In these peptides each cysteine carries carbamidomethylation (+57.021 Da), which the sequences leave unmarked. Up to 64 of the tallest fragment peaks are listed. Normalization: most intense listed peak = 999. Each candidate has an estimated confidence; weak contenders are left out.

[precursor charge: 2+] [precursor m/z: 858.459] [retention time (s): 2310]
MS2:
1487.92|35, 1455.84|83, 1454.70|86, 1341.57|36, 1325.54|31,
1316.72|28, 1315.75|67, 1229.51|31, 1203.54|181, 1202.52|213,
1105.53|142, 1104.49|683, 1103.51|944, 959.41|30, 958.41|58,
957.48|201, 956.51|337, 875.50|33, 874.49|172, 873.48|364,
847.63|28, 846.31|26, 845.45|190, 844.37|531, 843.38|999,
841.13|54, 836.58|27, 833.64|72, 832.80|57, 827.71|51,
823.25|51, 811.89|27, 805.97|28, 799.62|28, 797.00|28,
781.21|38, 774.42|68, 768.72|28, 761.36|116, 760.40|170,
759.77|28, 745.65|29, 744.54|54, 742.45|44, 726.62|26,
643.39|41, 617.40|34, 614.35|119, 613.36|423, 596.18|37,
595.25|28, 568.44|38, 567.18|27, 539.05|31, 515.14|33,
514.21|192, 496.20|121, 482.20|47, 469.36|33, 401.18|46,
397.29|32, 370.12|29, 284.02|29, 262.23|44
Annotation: 262.23 (y2) | 617.40 (y5) | 843.38 (y7) | 956.51 (y8) | 1103.51 (y9) | 1202.52 (y10) | 1315.75 (y11) | 744.54 (y13^2) | 401.18 (b4) | 514.21 (b5) | 613.36 (b6) | 760.40 (b7) | 873.48 (b8) | 1341.57 (b12) | 1454.70 (b13) | 496.20 (b5-H2O) | 595.25 (b6-H2O) | 742.45 (b7-H2O) | 515.14 (b5 isotope) | 614.35 (b6 isotope) | 844.37 (y7 isotope) | 874.49 (b8 isotope) | 957.48 (y8 isotope) | 1104.49 (y9 isotope) | 1203.54 (y10 isotope) | 1316.72 (y11 isotope) | 1455.84 (b13 isotope)
Ranked matches:
1) VEGDLVFIPEELLN[+0.9840]K - 95%
PTMs: deamidation on N14; Calculated mass: 1714.9029 Da; Explained intensity: 79%; Source protein: Trimethylamine methyltransferase (B2M23_02255, A0AAC9QRJ9); Location: 50-64; Species: Eubacterium limosum; Order not shown by the fragments: V1-E2, G3-D4, P9-E10, E11-L12, N14-K15

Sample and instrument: The sample analysed here came from Eubacterium limosum. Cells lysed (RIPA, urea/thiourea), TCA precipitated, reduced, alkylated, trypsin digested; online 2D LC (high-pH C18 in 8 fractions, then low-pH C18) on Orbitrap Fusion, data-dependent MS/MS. Sample conditions: strain: ATCC 8486; genome: CP019962.1; material: cells; treatment: gamma-butyrobetaine as growth substrate; dose: 50 mM; medium: defined anaerobic low salt medium. Proteins were digested with trypsin. Which instrument? Orbitrap Fusion. Low-resolution MS/MS; allow 0.5 m/z on fragment masses.